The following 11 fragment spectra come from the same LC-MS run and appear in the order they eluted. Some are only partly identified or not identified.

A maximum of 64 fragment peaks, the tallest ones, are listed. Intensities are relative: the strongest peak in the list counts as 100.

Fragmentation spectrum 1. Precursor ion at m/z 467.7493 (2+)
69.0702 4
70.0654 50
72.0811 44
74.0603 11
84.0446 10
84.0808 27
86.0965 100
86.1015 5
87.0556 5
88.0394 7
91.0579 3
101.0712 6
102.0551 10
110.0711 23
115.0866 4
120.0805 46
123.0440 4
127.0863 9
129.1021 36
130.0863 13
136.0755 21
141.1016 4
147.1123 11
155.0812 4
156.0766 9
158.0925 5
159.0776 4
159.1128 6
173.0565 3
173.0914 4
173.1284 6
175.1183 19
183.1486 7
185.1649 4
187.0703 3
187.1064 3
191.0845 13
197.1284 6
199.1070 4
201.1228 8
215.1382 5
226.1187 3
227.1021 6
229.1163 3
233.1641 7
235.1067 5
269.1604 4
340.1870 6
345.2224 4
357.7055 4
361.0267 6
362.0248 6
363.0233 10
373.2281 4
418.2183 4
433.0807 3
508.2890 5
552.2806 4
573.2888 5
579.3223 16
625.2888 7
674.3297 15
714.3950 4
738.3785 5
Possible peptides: no reliable match
Measured neutral mass: 933.484 Da

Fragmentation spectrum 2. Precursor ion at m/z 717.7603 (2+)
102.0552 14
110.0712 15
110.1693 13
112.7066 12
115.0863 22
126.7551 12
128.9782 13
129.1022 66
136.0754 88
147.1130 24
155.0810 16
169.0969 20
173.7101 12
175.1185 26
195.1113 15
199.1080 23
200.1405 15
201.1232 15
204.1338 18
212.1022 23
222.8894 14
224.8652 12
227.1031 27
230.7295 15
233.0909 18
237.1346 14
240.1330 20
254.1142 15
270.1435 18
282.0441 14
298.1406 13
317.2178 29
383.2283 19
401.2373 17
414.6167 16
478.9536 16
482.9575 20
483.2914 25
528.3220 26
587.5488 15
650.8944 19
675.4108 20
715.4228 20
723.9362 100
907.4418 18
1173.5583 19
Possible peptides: unknown
Measured neutral mass: 1433.506 Da

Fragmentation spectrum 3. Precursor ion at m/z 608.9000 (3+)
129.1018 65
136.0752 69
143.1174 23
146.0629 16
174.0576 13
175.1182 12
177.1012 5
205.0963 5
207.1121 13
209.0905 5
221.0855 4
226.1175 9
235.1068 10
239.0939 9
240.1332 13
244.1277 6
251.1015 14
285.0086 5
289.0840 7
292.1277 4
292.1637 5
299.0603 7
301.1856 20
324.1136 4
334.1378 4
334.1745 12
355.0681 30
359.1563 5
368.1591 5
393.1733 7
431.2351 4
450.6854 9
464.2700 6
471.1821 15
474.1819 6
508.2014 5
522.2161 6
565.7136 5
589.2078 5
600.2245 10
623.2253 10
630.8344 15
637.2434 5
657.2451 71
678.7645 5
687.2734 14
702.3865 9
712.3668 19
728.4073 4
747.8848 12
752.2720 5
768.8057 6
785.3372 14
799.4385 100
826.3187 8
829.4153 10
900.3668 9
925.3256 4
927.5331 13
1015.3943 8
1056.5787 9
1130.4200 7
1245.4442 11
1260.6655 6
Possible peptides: none found
Measured neutral mass: 1823.678 Da

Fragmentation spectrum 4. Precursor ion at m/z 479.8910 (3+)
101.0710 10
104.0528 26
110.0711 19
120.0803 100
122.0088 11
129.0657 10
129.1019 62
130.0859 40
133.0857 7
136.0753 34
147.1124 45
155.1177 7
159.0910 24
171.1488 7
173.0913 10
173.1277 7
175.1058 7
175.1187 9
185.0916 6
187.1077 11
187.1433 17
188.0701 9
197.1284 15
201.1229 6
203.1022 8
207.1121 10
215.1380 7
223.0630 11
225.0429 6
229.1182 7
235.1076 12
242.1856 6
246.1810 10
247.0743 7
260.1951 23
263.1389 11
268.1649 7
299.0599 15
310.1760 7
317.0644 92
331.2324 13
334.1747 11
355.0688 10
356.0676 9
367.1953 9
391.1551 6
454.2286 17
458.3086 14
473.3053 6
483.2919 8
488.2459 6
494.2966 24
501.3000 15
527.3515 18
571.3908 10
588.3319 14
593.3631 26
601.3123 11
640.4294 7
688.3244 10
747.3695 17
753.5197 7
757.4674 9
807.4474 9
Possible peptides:
#1 MKVELC[+45.9877]SFSGYK [0.85]
Measured neutral mass: 1436.651 Da
Peak annotations: immonium F 120.0803, y1-H2O 129.1019, y1 147.1124, y1-NH3 130.0859, immonium Y 136.0753, immonium M 104.0528, y4 454.2286, y6 688.3244, y3 367.1953, y2 310.1760, b4 488.2459
Another precursor seems to contribute: KTVTAMDVVYALK [z=3] - y2 260.1951, y3 331.2324, y4 494.2966, b5 501.3000, y5 593.3631, b7 747.3695

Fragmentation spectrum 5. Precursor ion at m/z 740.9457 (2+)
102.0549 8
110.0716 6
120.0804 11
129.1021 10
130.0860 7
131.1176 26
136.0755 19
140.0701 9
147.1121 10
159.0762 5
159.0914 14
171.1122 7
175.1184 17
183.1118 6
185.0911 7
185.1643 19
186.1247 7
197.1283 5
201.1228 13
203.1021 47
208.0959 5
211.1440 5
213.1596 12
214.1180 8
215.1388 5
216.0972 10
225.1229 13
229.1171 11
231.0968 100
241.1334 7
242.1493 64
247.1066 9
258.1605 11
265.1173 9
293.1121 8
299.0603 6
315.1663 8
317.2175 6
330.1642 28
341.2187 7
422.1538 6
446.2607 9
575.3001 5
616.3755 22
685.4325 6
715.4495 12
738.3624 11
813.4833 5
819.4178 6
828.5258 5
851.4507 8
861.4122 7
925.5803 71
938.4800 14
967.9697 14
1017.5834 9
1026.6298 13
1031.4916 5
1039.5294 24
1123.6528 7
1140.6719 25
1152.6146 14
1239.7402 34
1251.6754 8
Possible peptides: not identified
Measured neutral mass: 1479.877 Da
Several fragments fit a peptide of similar m/z: TEVLTSLYEEAVK [z=2] - y1 147.1121, b2 231.0968, y3 317.2175, b3 330.1642, y4 446.2607, y5 575.3001, y6 738.3624, y7 851.4507, y8 938.4800, y9 1039.5294, y10 1152.6146, y11 1251.6754

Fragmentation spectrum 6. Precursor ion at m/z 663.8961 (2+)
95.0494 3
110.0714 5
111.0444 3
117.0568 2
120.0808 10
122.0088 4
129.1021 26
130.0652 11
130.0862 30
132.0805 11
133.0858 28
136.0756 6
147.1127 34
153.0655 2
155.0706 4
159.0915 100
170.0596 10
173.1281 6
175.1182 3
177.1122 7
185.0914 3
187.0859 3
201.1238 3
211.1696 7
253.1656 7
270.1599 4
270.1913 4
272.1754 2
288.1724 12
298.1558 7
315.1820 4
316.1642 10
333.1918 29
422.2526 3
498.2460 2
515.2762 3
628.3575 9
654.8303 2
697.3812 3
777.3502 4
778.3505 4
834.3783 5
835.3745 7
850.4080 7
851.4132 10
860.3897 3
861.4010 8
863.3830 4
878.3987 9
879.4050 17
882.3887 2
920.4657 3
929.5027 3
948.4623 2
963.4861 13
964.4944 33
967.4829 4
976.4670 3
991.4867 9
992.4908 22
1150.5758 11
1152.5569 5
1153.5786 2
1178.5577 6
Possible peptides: unknown
Measured neutral mass: 1325.778 Da

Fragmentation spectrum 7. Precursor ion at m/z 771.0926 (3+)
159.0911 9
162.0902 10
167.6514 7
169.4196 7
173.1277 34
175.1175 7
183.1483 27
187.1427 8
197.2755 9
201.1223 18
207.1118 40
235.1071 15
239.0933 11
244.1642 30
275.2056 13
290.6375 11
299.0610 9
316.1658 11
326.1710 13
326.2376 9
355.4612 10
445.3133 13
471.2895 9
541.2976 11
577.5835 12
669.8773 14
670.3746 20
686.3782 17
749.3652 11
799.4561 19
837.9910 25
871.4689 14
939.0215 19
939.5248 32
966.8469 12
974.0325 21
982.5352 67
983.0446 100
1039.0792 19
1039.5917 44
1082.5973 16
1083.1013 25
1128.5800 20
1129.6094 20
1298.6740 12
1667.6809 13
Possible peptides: unknown
Measured neutral mass: 2310.256 Da

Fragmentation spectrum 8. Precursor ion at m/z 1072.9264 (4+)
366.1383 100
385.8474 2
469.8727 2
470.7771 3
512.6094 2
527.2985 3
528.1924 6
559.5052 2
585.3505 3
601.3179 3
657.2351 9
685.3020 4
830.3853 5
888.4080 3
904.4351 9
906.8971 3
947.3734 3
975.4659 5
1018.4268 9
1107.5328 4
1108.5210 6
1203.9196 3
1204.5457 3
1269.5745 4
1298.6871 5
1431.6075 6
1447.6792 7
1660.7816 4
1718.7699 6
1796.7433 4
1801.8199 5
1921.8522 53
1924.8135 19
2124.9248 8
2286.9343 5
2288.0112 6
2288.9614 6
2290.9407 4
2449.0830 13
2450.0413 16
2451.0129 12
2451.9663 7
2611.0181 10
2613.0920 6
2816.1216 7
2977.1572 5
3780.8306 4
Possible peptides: unknown
Measured neutral mass: 4287.676 Da

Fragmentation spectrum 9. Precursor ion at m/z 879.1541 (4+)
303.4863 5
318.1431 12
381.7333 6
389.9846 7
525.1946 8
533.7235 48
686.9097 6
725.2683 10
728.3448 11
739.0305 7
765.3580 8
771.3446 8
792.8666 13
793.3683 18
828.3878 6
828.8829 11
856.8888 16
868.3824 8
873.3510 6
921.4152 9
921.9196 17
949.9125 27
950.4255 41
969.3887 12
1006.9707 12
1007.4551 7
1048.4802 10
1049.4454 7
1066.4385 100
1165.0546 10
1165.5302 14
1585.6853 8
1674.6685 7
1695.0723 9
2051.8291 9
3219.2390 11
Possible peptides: no peptide assigned
Measured neutral mass: 3512.587 Da

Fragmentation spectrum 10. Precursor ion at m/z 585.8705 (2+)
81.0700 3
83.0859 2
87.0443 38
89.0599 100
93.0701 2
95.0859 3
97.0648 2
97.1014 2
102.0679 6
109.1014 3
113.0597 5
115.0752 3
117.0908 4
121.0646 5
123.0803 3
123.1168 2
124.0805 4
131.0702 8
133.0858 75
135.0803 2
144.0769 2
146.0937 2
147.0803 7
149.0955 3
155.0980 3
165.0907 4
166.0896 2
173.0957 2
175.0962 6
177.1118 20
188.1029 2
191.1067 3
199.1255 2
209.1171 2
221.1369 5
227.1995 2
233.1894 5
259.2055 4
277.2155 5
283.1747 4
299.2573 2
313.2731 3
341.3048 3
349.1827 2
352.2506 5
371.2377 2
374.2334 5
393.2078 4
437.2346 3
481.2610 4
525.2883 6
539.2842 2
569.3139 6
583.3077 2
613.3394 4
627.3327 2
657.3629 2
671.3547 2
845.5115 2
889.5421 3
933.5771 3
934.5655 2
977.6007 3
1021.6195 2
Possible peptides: no peptide assigned
Measured neutral mass: 1169.726 Da

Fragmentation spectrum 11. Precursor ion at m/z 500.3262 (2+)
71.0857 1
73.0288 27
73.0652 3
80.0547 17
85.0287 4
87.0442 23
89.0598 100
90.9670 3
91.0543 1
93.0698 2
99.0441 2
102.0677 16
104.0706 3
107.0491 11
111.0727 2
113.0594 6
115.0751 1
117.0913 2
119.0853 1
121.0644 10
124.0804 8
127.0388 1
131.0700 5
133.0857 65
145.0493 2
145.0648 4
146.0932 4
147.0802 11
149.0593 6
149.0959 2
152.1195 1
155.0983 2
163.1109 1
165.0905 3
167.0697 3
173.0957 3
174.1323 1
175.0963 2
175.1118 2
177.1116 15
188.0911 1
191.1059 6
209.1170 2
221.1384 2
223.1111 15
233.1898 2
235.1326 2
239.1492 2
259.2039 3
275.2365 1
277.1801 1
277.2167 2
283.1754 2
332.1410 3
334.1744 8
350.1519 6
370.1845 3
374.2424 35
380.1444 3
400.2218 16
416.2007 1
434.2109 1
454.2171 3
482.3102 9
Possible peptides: no reliable match
Measured neutral mass: 998.638 Da

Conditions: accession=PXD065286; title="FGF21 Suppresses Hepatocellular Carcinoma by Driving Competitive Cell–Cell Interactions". Source species: Canis lupus familiaris. The sample: strain: MDCK; material: cells; genotype: FLAG-tagged ASK1 stable expression with tetracycline-inducible Scrib shRNA; extract: biotin switch, anti-FLAG immunoprecipitation of ASK1, trypsin digest. Cleaved with trypsin. The measurements were made on Q Exactive.